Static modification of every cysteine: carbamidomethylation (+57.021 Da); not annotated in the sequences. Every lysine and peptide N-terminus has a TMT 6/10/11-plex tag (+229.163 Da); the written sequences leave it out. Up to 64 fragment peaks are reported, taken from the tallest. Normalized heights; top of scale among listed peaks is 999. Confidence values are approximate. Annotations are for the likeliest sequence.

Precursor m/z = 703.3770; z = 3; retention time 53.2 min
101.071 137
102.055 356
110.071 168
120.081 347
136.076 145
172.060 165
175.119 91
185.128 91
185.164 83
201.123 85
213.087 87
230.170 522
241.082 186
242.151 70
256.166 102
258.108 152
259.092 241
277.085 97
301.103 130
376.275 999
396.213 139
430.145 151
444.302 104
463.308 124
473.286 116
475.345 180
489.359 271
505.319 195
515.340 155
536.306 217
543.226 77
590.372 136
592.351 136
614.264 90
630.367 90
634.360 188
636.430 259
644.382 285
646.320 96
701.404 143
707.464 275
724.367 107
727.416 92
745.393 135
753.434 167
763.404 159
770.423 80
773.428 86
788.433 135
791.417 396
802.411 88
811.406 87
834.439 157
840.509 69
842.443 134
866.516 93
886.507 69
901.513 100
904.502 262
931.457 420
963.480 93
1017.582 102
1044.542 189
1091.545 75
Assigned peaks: 376.28 is y1; 505.32 is y2; 634.36 is y3; 763.40 is y4; 834.44 is y5; 963.48 is y6; 1091.55 is y7; 444.30 is b2; 515.34 is b3; 644.38 is b4; 791.42 is b5; 904.50 is b6; 1017.58 is b7; 745.39 is y4-H2O; 724.37 is y10-NH3^2; 727.42 is b5-CH4SO; 101.07 is imm Q; 102.06 is imm E; 230.17 is intact tag
Best match: TLAEM(+15.99)LLQEAEEEK (99%)
Modifications: oxidation on M5; Calculated mass: 2107.1124 Da; Error: -1.5 ppm; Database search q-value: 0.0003; Protein match: Olfactomedin-like protein 1 (OLFML1, Q6UWY5); Location: 118-131; Order not fixed by the main ion series: T1-L2
Probably co-isolated: ETAVDGELVVLYDVK, charge 3, m/z 703.40; its peaks: 475.35 is y2; 590.37 is y3; 630.37 is b4; 753.43 is y4; 802.41 is b6; 866.52 is y5; 931.46 is b7; 1044.54 is b8

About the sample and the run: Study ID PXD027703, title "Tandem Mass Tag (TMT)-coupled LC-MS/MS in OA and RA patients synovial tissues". The sample was sourced from Homo sapiens. Conditions of this sample: run type: fraction series; material: synovial tissue; mixed groups: rheumatoid arthritis pools and osteoarthritis pools; extract: high pH reversed-phase peptide fraction. Cleaved with trypsin. Setup: Q Exactive, HCD.